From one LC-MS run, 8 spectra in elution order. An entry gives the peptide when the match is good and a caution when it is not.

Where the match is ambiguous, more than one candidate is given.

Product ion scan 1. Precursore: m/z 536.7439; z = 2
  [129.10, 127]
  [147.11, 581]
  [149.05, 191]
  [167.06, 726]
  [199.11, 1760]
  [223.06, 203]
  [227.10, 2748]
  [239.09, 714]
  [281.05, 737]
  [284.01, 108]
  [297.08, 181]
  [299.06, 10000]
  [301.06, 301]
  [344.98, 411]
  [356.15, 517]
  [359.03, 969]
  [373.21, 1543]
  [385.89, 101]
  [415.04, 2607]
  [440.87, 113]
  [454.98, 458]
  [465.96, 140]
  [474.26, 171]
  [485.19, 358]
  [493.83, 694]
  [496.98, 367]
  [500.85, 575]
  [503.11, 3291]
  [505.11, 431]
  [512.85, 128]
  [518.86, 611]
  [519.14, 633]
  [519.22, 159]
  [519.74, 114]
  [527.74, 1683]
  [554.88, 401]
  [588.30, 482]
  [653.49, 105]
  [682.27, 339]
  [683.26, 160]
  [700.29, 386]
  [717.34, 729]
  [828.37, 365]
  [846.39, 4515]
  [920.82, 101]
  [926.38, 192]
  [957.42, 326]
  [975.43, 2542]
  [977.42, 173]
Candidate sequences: {"PEEENTPEK": 0.99}
Mass error: +1.1 ppm
Protein: Neuronal calcium sensor 1 (NCS1, P62166)
Marked peaks: 129.10 is y1-H2O+; 147.11 is y1+; 199.11 is a2+; 227.10 is b2+; 356.15 is b3+; 373.21 is y3+; 474.26 is y4+; 485.19 is b4+; 527.74 is precursor-H2O++; 588.30 is y5+; 682.27 is b6-H2O+; 683.26 is b6-NH3+; 717.34 is y6+; 828.37 is y7-H2O+; 846.39 is y7+; 926.38 is b8+; 957.42 is y8-H2O+; 975.43 is y8+

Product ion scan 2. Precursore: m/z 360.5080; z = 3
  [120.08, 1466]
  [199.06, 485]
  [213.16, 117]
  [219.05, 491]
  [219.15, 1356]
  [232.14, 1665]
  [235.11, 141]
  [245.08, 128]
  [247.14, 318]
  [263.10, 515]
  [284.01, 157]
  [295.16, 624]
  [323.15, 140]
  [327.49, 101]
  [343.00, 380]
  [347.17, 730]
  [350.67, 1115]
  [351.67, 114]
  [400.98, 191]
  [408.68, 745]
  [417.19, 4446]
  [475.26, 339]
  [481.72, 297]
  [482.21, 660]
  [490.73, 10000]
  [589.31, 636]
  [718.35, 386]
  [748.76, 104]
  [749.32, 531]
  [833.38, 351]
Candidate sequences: {"VFDENKDGR": 0.99}
Mass error: -2.0 ppm
Protein: Neuronal calcium sensor 1 (NCS1, P62166)
Marked peaks: 120.08 is immonium F; 219.15 is a2+; 232.14 is y2+; 235.11 is internal-FD-CO; 245.08 is internal-DE; 247.14 is b2+; 263.10 is internal-FD; 295.16 is y5++; 327.49 is y8+++; 347.17 is y3+; 350.67 is y6-H2O++; 408.68 is y7-NH3++; 417.19 is y7++; 475.26 is y4+; 481.72 is y8-H2O++; 482.21 is y8-NH3++; 490.73 is y8++; 589.31 is y5+; 718.35 is y6+; 833.38 is y7+

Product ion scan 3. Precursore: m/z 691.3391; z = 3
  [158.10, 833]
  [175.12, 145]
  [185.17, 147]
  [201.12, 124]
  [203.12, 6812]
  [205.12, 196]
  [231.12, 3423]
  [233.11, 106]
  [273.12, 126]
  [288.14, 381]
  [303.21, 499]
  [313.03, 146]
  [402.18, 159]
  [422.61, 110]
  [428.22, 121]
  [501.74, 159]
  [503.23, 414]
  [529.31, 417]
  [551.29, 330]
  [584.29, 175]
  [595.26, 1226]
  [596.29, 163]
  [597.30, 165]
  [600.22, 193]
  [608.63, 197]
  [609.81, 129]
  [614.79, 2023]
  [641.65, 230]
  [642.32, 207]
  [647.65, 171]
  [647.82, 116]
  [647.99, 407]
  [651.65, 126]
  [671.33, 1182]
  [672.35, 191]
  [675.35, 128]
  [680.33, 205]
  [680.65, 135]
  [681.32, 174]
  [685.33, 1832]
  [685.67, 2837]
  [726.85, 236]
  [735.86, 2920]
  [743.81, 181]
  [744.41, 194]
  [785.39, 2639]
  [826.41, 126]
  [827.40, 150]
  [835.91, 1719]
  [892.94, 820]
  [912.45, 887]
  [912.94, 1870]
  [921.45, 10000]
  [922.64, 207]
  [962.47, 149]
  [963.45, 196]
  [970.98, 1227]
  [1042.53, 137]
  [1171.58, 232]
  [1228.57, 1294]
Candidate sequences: {"MVGNTVELPEEENTPEKR": 0.99}
Mass error: +3.0 ppm
Protein: Neuronal calcium sensor 1 (NCS1, P62166)
Marked peaks: 175.12 is y1+; 201.12 is internal-TV; 203.12 is a2+; 231.12 is b2+; 273.12 is internal-GNT; 288.14 is b3+; 303.21 is y2+; 402.18 is b4+; 428.22 is y7-H2O++; 501.74 is y8++; 503.23 is b5+; 529.31 is y4+; 584.29 is b6-H2O+; 614.79 is y10++; 671.33 is y11++; 685.33 is precursor-H2O+++; 685.67 is precursor-NH3+++; 726.85 is y12-H2O++; 735.86 is y12++; 744.41 is y6+; 785.39 is y13++; 826.41 is b8-H2O+; 827.40 is b8-NH3+; 835.91 is y14++; 892.94 is y15++; 912.45 is y16-H2O++; 912.94 is y16-NH3++; 921.45 is y16++; 962.47 is y17-NH3++; 970.98 is y17++; 1228.57 is y10+

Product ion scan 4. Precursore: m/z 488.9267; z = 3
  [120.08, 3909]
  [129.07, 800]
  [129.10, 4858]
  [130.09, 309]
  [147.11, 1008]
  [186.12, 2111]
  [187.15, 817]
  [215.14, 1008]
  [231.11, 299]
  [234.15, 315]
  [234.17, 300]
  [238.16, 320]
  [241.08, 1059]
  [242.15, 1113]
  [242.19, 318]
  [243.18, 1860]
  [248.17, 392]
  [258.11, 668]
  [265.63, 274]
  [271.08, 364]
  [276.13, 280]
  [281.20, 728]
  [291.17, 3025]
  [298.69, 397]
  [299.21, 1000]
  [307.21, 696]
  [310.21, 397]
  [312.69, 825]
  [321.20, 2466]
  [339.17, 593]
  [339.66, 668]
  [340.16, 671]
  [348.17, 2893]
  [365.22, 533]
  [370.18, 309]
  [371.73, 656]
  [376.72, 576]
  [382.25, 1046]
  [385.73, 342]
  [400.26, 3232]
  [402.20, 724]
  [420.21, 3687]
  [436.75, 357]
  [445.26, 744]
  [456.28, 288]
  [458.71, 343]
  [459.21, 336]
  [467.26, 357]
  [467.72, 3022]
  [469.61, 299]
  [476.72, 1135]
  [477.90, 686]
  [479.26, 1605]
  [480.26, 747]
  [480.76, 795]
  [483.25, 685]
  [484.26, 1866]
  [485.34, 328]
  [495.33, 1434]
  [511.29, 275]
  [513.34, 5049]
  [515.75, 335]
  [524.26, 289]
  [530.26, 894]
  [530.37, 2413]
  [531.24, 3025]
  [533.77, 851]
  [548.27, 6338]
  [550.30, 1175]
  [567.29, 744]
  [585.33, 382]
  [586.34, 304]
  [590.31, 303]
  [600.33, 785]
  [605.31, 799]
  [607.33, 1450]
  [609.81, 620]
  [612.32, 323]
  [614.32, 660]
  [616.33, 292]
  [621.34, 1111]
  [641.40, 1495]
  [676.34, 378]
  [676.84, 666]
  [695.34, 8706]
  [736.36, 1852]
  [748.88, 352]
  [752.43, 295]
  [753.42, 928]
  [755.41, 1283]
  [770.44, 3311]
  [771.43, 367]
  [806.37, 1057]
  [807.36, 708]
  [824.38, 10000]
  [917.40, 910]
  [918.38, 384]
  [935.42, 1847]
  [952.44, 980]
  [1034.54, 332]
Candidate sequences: {"GKLTLQEFQEGSK": 0.99}
Mass error: -2.5 ppm
Protein: Neuronal calcium sensor 1 (NCS1, P62166)
Marked peaks: 120.08 is immonium F; 129.10 is y1-H2O+; 130.09 is y1-NH3+; 147.11 is y1+; 186.12 is b2+; 187.15 is internal-LT-CO; 215.14 is internal-LT; 234.15 is y2+; 242.15 is internal-LQ; 242.19 is internal-KL; 248.17 is b5-H2O++; 258.11 is internal-QE; 265.63 is y5-H2O++; 276.13 is internal-FQ; 281.20 is b3-H2O+; 291.17 is y3+; 299.21 is b3+; 312.69 is b6-NH3++; 321.20 is b6++; 339.17 is y6-H2O++; 339.66 is y6-NH3++; 348.17 is y6++; 376.72 is b7-H2O++; 382.25 is b4-H2O+; 385.73 is b7++; 400.26 is b4+; 402.20 is y4-H2O+; 420.21 is y4+; 456.28 is internal-LTLQ; 467.72 is y8-H2O++; 476.72 is y8++; 485.34 is a5+; 495.33 is b5-H2O+; 513.34 is b5+; 524.26 is y9-H2O++; 530.26 is y5-H2O+; 531.24 is y5-NH3+; 548.27 is y5+; 616.33 is b11++; 641.40 is b6+; 695.34 is y6+; 752.43 is b7-H2O+; 753.42 is b7-NH3+; 770.44 is b7+; 806.37 is y7-H2O+; 824.38 is y7+; 935.42 is y8-NH3+; 952.44 is y8+

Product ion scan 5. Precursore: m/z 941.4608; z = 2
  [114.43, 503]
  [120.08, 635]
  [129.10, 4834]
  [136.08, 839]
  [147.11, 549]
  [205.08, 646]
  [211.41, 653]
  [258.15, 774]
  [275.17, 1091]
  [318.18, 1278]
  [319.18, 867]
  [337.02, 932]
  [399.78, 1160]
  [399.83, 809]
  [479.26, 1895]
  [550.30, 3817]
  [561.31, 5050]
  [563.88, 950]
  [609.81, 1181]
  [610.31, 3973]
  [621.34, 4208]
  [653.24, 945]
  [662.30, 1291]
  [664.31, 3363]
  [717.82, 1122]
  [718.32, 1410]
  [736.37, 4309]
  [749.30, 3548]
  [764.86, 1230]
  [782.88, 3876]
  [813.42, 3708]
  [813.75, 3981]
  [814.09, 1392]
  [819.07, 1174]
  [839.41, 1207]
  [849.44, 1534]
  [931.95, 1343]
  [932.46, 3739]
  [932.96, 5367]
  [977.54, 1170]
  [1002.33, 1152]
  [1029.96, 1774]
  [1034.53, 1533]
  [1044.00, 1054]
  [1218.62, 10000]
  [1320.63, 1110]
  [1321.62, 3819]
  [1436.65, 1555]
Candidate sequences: {"FIKDC[+57.0215]PSGQLDAAGFQK": 0.99}
Mass error: -1.1 ppm
Protein: Neuronal calcium sensor 1 (NCS1, P62166)
Marked peaks: 120.08 is immonium F; 129.10 is y1-H2O+; 147.11 is y1+; 258.15 is y2-NH3+; 275.17 is y2+; 479.26 is y4+; 550.30 is y5+; 609.81 is y12++; 621.34 is y6+; 664.31 is b5+; 736.37 is y7+; 849.44 is y8+; 932.46 is precursor-H2O++; 932.96 is precursor-NH3++; 1034.53 is y10+; 1218.62 is y12+

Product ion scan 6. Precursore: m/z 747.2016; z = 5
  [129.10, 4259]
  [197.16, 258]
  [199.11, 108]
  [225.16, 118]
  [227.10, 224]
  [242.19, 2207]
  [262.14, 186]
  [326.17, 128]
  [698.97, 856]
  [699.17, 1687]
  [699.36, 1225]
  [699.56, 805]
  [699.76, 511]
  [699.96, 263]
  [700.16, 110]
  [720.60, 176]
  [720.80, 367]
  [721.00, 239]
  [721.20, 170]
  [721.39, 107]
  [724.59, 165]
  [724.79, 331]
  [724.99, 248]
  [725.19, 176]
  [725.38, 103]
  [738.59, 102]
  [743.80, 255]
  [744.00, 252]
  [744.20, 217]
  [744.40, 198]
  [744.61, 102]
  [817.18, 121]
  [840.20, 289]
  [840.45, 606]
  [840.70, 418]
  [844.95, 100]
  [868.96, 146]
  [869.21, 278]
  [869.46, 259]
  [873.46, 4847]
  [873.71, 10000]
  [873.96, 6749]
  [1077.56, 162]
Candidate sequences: {"LKPEVVEELTRKTYFTEKEVQQWYKGFIKD": 0.60, "something else": 0.40}
Marked peaks: 225.16 is b2-NH3+; 242.19 is b2+; 262.14 is y2+; 743.80 is precursor-NH3^5; 744.00 is precursor-NH3^5 iso1; 744.20 is precursor-NH3^5 iso2; 744.40 is precursor-NH3^5 iso3

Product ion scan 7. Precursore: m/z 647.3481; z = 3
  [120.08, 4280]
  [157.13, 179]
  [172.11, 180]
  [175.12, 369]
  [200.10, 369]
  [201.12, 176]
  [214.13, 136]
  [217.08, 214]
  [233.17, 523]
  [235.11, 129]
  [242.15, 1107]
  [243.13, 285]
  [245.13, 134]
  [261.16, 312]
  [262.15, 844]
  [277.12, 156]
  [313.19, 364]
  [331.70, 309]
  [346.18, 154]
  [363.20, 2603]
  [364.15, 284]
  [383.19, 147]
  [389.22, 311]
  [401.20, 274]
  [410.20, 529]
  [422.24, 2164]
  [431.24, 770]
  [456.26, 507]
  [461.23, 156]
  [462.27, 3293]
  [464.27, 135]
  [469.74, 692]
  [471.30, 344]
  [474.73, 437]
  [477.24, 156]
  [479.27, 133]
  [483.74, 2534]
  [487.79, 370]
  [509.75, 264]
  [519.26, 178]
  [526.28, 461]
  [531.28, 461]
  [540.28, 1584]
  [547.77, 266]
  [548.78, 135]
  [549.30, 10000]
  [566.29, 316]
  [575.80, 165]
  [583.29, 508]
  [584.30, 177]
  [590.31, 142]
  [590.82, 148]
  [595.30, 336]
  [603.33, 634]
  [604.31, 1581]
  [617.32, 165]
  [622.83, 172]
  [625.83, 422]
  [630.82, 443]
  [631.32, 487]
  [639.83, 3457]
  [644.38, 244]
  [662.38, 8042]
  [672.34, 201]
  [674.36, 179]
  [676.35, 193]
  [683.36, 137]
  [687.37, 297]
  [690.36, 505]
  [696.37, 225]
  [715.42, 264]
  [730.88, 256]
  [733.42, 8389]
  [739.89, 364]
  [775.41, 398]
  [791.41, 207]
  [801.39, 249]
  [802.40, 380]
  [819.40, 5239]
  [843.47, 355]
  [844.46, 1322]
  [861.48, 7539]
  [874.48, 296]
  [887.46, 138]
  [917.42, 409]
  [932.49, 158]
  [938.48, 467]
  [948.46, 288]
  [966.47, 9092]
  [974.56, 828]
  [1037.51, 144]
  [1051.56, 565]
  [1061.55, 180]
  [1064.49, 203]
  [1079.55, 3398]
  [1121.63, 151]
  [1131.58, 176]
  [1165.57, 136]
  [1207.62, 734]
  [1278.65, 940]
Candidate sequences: {"GRIEFSEFIQALSVTSR": 0.99}
Mass error: +3.2 ppm
Protein: Neuronal calcium sensor 1 (NCS1, P62166)
Marked peaks: 120.08 is immonium F; 172.11 is internal-QA-CO; 175.12 is y1+; 200.10 is internal-QA; 201.12 is internal-LS; 214.13 is b2+; 217.08 is internal-SE; 233.17 is internal-FI-CO; 235.11 is internal-FS; 242.15 is internal-IQ; 243.13 is internal-IE; 245.13 is y2-NH3+; 261.16 is internal-FI; 262.15 is y2+; 277.12 is internal-EF; 313.19 is internal-IQA; 331.70 is y6++; 346.18 is y3-NH3+; 363.20 is y3+; 364.15 is internal-EFS; 389.22 is internal-FIQ; 401.20 is b7-H2O++; 410.20 is b7++; 422.24 is y8-H2O++; 431.24 is y8++; 456.26 is b4+; 462.27 is y4+; 474.73 is b8-H2O++; 477.24 is internal-IEFS; 479.27 is y9-NH3++; 483.74 is b8++; 487.79 is y9++; 540.28 is b9++; 549.30 is y5+; 595.30 is b10-H2O++; 603.33 is b5+; 604.31 is b10++; 617.32 is y11-NH3++; 630.82 is b11-H2O++; 631.32 is b11-H2O++ iso1; 639.83 is b11++; 644.38 is y6-H2O+; 662.38 is y6+; 672.34 is b6-H2O+; 687.37 is b12-H2O++; 690.36 is b6+; 696.37 is b12++; 715.42 is y7-H2O+; 730.88 is b13-H2O++; 733.42 is y7+; 739.89 is b13++; 791.41 is a7+; 801.39 is b7-H2O+; 819.40 is b7+; 843.47 is y8-H2O+; 844.46 is y8-NH3+; 861.48 is y8+; 938.48 is a8+; 948.46 is b8-H2O+; 966.47 is b8+; 974.56 is y9+; 1051.56 is a9+; 1061.55 is b9-H2O+; 1079.55 is b9+; 1121.63 is y10+; 1207.62 is b10+; 1278.65 is b11+

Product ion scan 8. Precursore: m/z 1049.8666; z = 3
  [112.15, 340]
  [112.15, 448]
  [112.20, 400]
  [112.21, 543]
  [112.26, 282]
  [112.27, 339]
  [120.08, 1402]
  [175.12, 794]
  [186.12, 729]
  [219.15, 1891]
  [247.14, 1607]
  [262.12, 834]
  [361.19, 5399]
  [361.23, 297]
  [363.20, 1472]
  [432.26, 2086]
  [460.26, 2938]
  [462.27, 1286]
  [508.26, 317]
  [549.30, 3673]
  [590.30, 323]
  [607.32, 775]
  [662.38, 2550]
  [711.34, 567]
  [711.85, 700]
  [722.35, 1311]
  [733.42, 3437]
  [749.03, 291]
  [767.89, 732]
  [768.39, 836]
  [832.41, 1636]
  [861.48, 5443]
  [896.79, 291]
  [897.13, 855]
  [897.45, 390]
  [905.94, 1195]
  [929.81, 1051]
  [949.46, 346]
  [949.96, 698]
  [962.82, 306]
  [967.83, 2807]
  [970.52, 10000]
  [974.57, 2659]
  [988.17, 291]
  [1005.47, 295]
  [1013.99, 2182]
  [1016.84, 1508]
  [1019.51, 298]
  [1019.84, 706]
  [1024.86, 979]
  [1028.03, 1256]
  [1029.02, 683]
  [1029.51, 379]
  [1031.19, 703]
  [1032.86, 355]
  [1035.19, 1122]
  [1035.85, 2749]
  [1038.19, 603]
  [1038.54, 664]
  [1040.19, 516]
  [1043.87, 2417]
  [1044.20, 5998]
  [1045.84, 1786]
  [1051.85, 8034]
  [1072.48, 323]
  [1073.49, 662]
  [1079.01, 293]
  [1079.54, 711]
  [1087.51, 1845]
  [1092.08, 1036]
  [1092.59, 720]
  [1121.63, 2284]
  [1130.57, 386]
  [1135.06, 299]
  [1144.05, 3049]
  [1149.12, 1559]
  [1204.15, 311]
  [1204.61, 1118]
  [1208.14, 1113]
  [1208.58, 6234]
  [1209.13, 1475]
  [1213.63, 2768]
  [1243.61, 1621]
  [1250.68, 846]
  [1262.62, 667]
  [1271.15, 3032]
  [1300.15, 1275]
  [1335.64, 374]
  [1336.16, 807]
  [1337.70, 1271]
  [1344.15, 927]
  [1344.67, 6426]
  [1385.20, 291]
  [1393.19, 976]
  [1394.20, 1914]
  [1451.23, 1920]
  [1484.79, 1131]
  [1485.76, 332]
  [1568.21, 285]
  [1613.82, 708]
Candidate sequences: {"VFNVFDENKDGRIEFSEFIQALSVTSR": 0.99}
Mass error: +3.4 ppm
Protein: Neuronal calcium sensor 1 (NCS1, P62166)
Marked peaks: 120.08 is immonium F; 175.12 is y1+; 219.15 is a2+; 247.14 is b2+; 262.12 is internal-FN; 361.19 is b3+; 363.20 is y3+; 432.26 is a4+; 460.26 is b4+; 462.27 is y4+; 508.26 is internal-FNVF; 549.30 is y5+; 590.30 is b5-NH3+; 607.32 is b5+; 662.38 is y6+; 711.34 is b12++; 722.35 is b6+; 733.42 is y7+; 767.89 is b13++; 768.39 is b13++ iso1; 832.41 is b14++; 861.48 is y8+; 905.94 is b15++; 929.81 is y24+++; 949.46 is b16++; 949.96 is b16++ iso1; 970.52 is y17++; 974.57 is y9+; 1005.47 is b17-NH3++; 1013.99 is b17++; 1016.84 is y26+++; 1019.51 is y18-NH3++; 1028.03 is y18++; 1043.87 is precursor-H2O+++; 1044.20 is precursor-NH3+++; 1079.01 is b18-NH3++; 1087.51 is b18++; 1092.08 is y19++; 1121.63 is y10+; 1135.06 is b19-H2O++; 1144.05 is b19++; 1149.12 is y20++; 1204.61 is y21-H2O++; 1208.58 is b10+; 1213.63 is y21++; 1243.61 is b21++; 1250.68 is y11+; 1262.62 is y22-NH3++; 1271.15 is y22++; 1300.15 is b22++; 1336.16 is y23-NH3++; 1337.70 is y12+; 1344.67 is y23++; 1385.20 is y24-H2O++; 1393.19 is b24++; 1394.20 is y24++; 1451.23 is y25++; 1484.79 is y13+; 1613.82 is y14+

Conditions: Sampled organism(s): Homo sapiens. Spectra were acquired by HCD fragmentation.